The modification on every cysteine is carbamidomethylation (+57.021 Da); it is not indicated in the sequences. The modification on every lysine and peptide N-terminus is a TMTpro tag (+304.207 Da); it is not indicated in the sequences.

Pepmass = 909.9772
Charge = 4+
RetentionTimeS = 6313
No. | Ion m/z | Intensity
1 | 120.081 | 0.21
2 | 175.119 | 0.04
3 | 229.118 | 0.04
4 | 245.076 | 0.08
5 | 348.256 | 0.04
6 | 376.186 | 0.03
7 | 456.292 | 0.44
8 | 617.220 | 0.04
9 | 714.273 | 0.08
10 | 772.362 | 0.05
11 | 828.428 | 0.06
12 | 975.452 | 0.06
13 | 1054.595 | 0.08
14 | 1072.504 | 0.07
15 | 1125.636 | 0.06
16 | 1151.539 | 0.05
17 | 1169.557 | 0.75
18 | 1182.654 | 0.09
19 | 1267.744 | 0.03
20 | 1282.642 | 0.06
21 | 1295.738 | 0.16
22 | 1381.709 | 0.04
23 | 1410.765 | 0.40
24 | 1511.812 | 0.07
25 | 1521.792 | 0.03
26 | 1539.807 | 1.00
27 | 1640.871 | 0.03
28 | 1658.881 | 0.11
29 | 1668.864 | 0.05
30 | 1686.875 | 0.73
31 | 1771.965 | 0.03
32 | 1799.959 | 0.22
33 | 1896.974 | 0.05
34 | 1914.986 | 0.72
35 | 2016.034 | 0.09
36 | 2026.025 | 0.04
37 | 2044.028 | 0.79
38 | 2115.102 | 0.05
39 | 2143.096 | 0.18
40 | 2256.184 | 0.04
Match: DRHDLIAGIDEFLDEVIVLPPGEW(diox)DPAIR (prob. 85%)
PTMs: dioxidation on W24; Chemical formula: C158[13C]7H255N39[15N]2O51; Calculated mass: 3635.8796 Da; Explained intensity: 99%; Neutral mass: 3635.880 Da
Peak annotations: y1+ at 175.119, y4+ at 456.292, y8+ at 975.452, y9+ at 1072.504, y10+ at 1169.557, y11+ at 1282.642, y12+ at 1381.709, b4+ at 828.428, b6+ at 1054.595, b7+ at 1125.636, b8+ at 1182.654, b9+ at 1295.738, b10+ at 1410.765, b11+ at 1539.807, b12+ at 1686.875, b13+ at 1799.959, b14+ at 1914.986, b15+ at 2044.028, b16+ at 2143.096, b17+ at 2256.184, y6-NH3+ at 772.362, y10-H2O+ at 1151.539, b11-H2O+ at 1521.792, b12-H2O+ at 1668.864, b14-H2O+ at 1896.974, b15-H2O+ at 2026.025, a9+ at 1267.744, a11+ at 1511.812, a12+ at 1658.881, a13+ at 1771.965, a15+ at 2016.034, a16+ at 2115.102, int. DL at 229.118, int. DE at 245.076, int. FLD at 376.186, int. PGEW(diox)D at 617.220, int. PPGEW(diox)D at 714.273, immonium F at 120.081

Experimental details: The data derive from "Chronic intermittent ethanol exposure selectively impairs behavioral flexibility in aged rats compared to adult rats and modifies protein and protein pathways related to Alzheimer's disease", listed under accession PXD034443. The sample was prepared from Rattus norvegicus. Sample conditions: material: hippocampus; time: aged (70 weeks old at start); tmt mix: ethanol gavage and water gavage rats; fraction: 21. Enzyme used for proteolysis: trypsin. For these measurements the instrument was Q Exactive HF.